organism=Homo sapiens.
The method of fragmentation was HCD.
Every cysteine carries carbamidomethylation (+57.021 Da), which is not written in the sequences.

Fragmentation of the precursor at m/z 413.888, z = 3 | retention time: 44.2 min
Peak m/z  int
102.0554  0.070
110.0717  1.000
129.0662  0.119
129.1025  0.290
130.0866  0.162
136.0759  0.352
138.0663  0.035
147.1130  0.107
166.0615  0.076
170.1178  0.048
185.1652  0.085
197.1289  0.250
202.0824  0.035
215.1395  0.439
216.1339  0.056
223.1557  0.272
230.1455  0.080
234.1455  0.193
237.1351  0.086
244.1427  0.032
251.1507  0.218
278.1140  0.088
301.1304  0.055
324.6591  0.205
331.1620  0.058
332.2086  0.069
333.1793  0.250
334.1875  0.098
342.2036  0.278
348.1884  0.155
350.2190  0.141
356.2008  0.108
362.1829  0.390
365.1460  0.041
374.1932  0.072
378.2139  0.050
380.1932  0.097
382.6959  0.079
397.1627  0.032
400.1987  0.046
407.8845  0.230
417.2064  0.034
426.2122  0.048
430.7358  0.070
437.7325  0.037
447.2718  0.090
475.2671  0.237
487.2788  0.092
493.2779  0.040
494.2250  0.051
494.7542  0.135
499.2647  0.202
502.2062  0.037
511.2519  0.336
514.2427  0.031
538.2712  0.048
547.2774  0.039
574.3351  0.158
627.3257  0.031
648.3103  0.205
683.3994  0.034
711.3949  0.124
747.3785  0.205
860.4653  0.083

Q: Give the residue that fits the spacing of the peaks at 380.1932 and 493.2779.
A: The interval measures 113.0847 and matches leucine or isoleucine (L/I), residue mass 113.0841.

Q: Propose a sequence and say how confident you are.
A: EIHIVHYNSK, probability 0.99

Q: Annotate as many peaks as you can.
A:
ion	m/z
y1	147.1130
y2	234.1455
y3	348.1884
y4	511.2519
y5	648.3103
y5 2+	324.6591
y6	747.3785
y6 2+	374.1932
y7	860.4653
y7 2+	430.7358
y8 2+	499.2647
y8 3+	333.1793
b3	380.1932
b4	493.2779
b9 2+	547.2774
y1-H2O	129.1025
y1-NH3	130.0866
y2-H2O	216.1339
y3-NH3	331.1620
y4-NH3	494.2250
b3-H2O	362.1829
b4-H2O	475.2671
b5-H2O	574.3351
b6-H2O	711.3949
b6-H2O 2+	356.2008
b7-H2O 2+	437.7325
b8-H2O 2+	494.7542
b9-H2O 2+	538.2712
a1	102.0554
a2	215.1395
prec-H2O 3+	407.8845
internal NS	202.0824
internal IH-CO	223.1557
internal VH	237.1351
internal IH	251.1507
internal YN	278.1140
internal HY	301.1304
internal HIV	350.2190
internal YNS	365.1460
internal VHY	400.1987
internal HIVH	487.2788
internal HYNS	502.2062
internal VHYN	514.2427
Imm-H	110.0717
Imm-Y	136.0759